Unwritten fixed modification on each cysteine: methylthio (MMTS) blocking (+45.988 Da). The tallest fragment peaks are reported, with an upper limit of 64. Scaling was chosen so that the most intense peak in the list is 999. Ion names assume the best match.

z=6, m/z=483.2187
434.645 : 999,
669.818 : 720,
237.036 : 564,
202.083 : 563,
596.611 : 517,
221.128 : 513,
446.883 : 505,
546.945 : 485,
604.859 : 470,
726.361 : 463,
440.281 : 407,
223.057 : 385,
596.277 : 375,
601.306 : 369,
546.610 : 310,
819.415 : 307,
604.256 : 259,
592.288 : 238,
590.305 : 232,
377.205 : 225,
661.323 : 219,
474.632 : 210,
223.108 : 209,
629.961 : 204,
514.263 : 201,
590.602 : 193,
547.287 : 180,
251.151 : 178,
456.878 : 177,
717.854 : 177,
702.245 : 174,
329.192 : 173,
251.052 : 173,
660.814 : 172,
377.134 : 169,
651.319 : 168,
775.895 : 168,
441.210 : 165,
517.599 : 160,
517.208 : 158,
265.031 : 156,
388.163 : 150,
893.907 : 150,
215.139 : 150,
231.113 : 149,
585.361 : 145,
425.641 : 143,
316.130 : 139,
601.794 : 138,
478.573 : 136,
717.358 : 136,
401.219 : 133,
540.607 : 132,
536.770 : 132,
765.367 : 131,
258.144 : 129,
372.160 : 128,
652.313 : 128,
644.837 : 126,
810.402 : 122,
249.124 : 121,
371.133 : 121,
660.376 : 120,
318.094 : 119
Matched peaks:
- y3 +TEK, 377.205
- y4 +H, 514.263
- y5 +H, 651.319
- y6 +N, 765.367
- y9++ +GLH, 536.770
- y11++ +HE, 669.818
- y11+++, 446.883
- y12++ +L, 726.361
- y13++ +V, 775.895
- y13+++, 517.599
- y14++ +S, 819.415
- y14+++, 546.610
- y15++ +C, 893.907
- y15+++, 596.277
- y16+++ +T, 629.961
- b2 +SN, 202.083
- b3 +W, 388.163
- b4 +E, 517.208
- y2-H2O, 258.144
- y4-NH3++, 249.124
- y10-H2O++, 592.288
- y11-H2O++, 660.814
- y12-H2O++, 717.358
- y12-NH3++, 717.854
- y14-H2O++, 810.402
- b3-NH3, 371.133
- y14+++ M+1, 546.945
- y15+++ M+1, 596.611
Candidates:
- SNWEAGNTFTCSVLHEGLHNHHTEK: 0.99
PTMs: only the fixed ones
Formula: C123H180N38O40S2
Monoisotopic mass: 2893.2660 Da
Explained intensity: 46%
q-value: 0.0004
Order not fixed by the main ion series: S1-N2, A5-F9, H15-E16, G17-H19, T23-K25

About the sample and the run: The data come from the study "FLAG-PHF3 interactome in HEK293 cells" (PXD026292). Organism of origin: Homo sapiens. Experimental condition: strain: HEK293T; material: cells (anti-FLAG immunoprecipitate); time: 48 h after transfection. enzyme=trypsin. Measured on Q Exactive (HCD).